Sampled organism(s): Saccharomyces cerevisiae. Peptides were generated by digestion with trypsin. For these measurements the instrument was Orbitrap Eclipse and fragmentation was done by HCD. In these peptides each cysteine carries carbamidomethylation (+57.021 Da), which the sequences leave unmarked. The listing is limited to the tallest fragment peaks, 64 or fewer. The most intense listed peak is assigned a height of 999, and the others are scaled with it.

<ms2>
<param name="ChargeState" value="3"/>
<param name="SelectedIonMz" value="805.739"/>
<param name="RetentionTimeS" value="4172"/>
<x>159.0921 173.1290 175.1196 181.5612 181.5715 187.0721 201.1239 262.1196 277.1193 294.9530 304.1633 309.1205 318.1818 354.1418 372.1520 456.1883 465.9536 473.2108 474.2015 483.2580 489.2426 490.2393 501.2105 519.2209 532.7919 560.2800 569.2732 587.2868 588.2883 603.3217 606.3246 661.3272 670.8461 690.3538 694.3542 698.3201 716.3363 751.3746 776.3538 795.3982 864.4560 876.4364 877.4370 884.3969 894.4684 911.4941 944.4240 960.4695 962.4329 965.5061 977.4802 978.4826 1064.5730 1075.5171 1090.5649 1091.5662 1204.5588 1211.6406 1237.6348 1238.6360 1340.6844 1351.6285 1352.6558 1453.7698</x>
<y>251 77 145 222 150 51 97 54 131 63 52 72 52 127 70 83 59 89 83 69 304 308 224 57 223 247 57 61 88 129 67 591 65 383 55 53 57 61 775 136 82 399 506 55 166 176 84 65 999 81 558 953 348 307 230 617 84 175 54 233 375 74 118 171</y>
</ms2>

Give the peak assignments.
y1 +R: 175.1196
y2 +E: 304.1633
y4 +GQ: 489.2426
y5 +A: 560.2800
y6 +T: 661.3272
y7 +D: 776.3538
y8 +W: 962.4329
y9 +I: 1075.5171
y10 +E: 1204.5588
y11 +F: 1351.6285
b2 +VT: 201.1239
b6: 694.3542
b7 +T: 795.3982
b8 +V: 894.4684
b9 +K[Acetyl]: 1064.5730
b9^2: 532.7919
b10 +F: 1211.6406
b10^2: 606.3246
b11 +E: 1340.6844
b11^2: 670.8461
b12 +I: 1453.7698
y8-H2O: 944.4240
y8-NH3^2: 473.2108
b8-NH3: 877.4370
a2: 173.1290
int(FE): 277.1193
int(K[Acetyl]F): 318.1818
int(WDTA): 474.2015
imm. W: 159.0921

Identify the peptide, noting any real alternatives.
VTINEHTVK[Acetyl]FEIWDTAGQER, probability 99%
Likely also present: EGANFLTWSISNNR [z=2] - b2 187.0721, b4 372.1520, y4 490.2393, b5 519.2209, y5 603.3217, y6 690.3538, y7 876.4364, y8 977.4802, y9 1090.5649, y10 1237.6348